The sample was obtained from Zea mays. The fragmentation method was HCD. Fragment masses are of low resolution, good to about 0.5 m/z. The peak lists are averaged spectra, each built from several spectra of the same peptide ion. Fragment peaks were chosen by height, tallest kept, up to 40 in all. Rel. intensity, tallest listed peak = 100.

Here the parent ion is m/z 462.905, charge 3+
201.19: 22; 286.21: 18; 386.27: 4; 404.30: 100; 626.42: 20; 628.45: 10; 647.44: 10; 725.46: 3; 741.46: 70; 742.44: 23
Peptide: HVELFDLETQR - probable, 90%
Elemental formula: C61H95N17O20
Theoretical neutral mass: 1385.6939 Da
Backbone bonds with an ion: 3 of 10
Order taken from the database: H1-F5, L7-E8, T9-R11
Peak annotations:
mz,ion
286.21,y2-NH3
386.27,y3-H2O
404.30,y3
626.42,b5
628.45,y5-H2O
741.46,b6
742.44,b6 isotope